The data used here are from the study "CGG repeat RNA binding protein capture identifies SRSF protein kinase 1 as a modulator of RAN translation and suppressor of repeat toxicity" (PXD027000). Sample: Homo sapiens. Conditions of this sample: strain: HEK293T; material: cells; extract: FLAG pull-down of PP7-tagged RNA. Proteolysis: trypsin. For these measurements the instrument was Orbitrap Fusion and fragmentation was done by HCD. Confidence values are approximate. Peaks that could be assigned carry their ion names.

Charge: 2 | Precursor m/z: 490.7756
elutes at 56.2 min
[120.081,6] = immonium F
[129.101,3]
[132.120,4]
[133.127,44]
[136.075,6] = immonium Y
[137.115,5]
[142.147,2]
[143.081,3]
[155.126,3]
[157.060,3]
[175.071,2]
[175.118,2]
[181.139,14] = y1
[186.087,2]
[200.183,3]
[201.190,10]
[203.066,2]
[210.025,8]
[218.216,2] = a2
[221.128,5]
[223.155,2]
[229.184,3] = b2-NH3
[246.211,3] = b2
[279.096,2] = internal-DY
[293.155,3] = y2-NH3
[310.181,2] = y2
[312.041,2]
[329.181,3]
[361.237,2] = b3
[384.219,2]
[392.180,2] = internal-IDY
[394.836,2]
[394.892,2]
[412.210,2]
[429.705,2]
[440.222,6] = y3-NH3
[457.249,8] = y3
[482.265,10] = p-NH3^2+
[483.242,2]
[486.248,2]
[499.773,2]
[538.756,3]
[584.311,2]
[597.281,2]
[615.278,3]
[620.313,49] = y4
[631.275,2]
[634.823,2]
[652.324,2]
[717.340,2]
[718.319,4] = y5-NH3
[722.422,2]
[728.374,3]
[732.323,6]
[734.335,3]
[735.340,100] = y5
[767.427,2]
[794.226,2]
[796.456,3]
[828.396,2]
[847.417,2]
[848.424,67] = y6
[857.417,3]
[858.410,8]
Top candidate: K(+4)IDYFER(+6) - 0.99
Modifications: a SILAC label on K1 and a heavy SILAC label on R7; Chemical formula: C39[13C]6H63[2H]4N11O13; Bonds covered: 6 of 6; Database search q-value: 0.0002; Source protein: Eukaryotic translation initiation factor 3 subunit A (EIF3A, Q14152); Measured neutral mass: 979.537 Da; Residues whose order the peaks leave open: none